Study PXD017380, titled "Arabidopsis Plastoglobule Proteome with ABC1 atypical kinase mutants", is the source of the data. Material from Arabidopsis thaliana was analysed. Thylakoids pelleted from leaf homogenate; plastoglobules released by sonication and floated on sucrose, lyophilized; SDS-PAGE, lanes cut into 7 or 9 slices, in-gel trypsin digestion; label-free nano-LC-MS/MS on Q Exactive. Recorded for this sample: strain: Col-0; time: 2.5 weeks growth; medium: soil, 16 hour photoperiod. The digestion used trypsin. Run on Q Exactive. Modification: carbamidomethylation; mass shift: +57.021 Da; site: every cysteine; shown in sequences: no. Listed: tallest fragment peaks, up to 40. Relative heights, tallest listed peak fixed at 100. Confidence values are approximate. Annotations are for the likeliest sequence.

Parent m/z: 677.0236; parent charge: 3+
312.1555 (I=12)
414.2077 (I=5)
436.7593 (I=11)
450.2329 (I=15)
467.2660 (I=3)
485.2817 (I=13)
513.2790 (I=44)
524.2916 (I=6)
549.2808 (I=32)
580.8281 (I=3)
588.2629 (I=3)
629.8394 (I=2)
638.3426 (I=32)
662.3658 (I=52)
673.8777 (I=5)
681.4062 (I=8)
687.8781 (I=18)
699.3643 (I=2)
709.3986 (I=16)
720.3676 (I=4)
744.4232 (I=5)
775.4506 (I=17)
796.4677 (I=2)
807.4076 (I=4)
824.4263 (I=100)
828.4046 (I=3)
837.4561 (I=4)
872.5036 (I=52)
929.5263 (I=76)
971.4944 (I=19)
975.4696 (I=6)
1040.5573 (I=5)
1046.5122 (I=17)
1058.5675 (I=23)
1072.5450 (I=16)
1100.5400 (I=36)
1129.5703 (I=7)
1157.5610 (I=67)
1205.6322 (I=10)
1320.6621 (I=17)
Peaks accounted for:
* 312.1555 = internal-PVD
* 414.2077 = b4+
* 436.7593 = y7++
* 485.2817 = a5+
* 513.2790 = b5+
* 549.2808 = y4+
* 588.2629 = internal-PVDFE
* 662.3658 = y5+
* 681.4062 = a7+
* 709.3986 = b7+
* 775.4506 = y6+
* 807.4076 = b8-NH3+
* 824.4263 = b8+
* 872.5036 = y7+
* 929.5263 = y8+
* 971.4944 = b9+
* 1040.5573 = y9-H2O+
* 1058.5675 = y9+
* 1072.5450 = a10+
* 1100.5400 = b10+
* 1129.5703 = a11+
* 1157.5610 = b11+
* 1205.6322 = y10+
* 1320.6621 = y11+
Sequence: RGEAVPVDFEGPILVCTR(me) - fairly confident
Modifications: methylation on R18; Calculated mass: 2028.0462 Da; Precursor mass error: +1.3 ppm; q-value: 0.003; Neutral mass: 2028.049 Da